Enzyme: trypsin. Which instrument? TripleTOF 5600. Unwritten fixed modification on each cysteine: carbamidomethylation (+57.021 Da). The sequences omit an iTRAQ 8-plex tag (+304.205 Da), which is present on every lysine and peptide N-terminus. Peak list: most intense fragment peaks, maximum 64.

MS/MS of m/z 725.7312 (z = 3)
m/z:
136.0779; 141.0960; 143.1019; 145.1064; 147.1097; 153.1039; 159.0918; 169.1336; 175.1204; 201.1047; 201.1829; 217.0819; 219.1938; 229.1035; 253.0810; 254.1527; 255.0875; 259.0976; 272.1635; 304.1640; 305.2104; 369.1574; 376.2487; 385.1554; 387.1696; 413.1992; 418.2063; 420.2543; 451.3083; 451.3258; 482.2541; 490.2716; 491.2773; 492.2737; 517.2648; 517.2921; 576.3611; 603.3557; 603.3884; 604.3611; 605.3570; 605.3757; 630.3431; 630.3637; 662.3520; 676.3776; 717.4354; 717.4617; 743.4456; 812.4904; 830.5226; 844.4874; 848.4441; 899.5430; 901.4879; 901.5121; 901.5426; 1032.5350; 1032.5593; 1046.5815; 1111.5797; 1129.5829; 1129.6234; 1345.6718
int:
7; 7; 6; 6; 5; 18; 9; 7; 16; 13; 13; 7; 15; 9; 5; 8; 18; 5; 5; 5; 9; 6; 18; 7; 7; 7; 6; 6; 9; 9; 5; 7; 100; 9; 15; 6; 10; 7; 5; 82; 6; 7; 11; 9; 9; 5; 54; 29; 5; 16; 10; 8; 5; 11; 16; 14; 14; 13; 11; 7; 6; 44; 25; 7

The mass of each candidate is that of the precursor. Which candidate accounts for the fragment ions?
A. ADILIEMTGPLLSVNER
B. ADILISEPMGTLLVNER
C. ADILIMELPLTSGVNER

B, peptide ADILISEPMGTLLVNER. b and y ions matched in the spectrum: 10 for A, 16 for B and 10 for C.

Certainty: 0.99
Ion assignments:
y1	175.1204
y2	304.1640
y3	418.2063
y4	517.2648
y5	630.3637
y6	743.4456
y7	844.4874
y8	901.5121
y9	1032.5593
y10	1129.6234
y12	1345.6718
b1	376.2487
b2	491.2773
b3	604.3611
b4	717.4354
b5	830.5226
y10-H2O	1111.5797
b6-H2O	899.5430
a3	576.3611
int(SE)	217.0819
int(GTL-H2O)	254.1527
int(GTL)	272.1635
int(PMGT)	387.1696
cleaved tag	305.2104